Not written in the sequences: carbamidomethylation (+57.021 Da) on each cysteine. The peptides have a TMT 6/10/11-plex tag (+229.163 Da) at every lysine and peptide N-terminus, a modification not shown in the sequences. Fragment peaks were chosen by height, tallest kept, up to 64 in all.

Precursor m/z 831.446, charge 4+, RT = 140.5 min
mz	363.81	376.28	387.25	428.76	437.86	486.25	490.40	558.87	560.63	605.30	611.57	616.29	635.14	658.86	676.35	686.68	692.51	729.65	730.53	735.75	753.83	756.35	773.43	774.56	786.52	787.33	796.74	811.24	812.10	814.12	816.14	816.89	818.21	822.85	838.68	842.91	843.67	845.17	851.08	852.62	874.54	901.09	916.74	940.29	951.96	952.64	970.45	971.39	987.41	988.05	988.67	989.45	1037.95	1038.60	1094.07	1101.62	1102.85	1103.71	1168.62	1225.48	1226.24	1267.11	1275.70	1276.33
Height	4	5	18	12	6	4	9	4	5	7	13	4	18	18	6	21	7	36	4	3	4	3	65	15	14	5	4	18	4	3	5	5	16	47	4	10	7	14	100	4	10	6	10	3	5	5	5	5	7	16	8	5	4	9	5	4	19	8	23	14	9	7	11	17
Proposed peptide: LFGKPDDNLLIM(ox)AATEMNTPADNK 99%
Modified residues: oxidation on M12
Calculated mass: 3321.7557 Da
Cleavages seen: 12 of 23
Precursor neutral mass: 3321.755 Da
Interpreted peaks:
- 773.43: y5
- 1168.62: b17^2
- 1102.85: b16^2
- 387.25: y5^2
- 988.05: b14^2
- 774.56: y5 isotope
- 786.52: b10^2
- 1225.48: b18^2
- 1275.70: b19^2
- 874.54: y6
- 916.74: b12^2
- 842.91: b11^2
- 490.40: y2 or b2
- 988.67: y7
- 605.30: y3
- 437.86: y6^2
- 676.35: y4
- 376.28: y1
- 558.87: b6^2
- 1101.62: y8-18

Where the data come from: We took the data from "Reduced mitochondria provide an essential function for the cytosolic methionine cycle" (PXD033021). The sample was prepared from Paratrimastix pyriformis. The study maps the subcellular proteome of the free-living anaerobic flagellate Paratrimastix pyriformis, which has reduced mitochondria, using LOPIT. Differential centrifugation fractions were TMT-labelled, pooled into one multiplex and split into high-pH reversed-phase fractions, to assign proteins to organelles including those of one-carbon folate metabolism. Conditions of this sample: material: cells; tmt channels: differential centrifugation subcellular fractions (LOPIT). The digestion used trypsin. For these measurements the instrument was Orbitrap Fusion and fragmentation was done by CID. Fragment m/z values are accurate only to about 0.5.